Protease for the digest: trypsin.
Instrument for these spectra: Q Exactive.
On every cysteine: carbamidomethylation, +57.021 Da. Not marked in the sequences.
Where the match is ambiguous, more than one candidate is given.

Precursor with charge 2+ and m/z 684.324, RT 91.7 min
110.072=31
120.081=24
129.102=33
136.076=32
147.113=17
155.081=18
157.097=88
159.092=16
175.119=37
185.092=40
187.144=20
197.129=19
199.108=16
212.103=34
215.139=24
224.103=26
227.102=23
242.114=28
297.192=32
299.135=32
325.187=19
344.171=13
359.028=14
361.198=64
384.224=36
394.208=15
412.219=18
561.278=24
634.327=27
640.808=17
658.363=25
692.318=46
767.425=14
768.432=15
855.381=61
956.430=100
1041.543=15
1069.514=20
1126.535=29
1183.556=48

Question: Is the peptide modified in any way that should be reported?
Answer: Nope.

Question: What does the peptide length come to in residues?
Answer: 12 residues.

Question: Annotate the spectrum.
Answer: {"175.119": "y1 +R", "361.198": "y2 +W", "561.278": "y4 +AE", "692.318": "y5 +M", "855.381": "y6 +Y", "956.430": "y7 +T", "1069.514": "y8 +L", "1126.535": "y9 +G", "1183.556": "y10 +G", "640.808": "y11(2+) +P", "185.092": "b2 +SP", "242.114": "b3 +G", "299.135": "b4 +G", "412.219": "b5 +L", "344.171": "y2-NH3", "224.103": "b3-H2O", "394.208": "b5-H2O", "157.097": "a2", "384.224": "a5", "155.081": "int PG", "187.144": "int LT-CO", "197.129": "int LT-H2O", "212.103": "int PGG", "215.139": "int LT", "325.187": "int PGGL", "136.076": "immonium Y", "159.092": "immonium W"}

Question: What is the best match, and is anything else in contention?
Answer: SPGGLTYMAEWR [99%]

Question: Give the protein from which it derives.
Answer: alpha-1,2-Mannosidase (A0A8C4E4G3), residues 474 to 485 (not unique: other genes encoding it, 6).

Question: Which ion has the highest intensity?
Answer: That's y7 at m/z 956.430, in other words the last 7 residues (TYMAEWR), charge 1+.

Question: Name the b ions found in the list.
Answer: b2, b3, b4 and b5.

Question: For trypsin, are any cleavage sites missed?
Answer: Count: 0.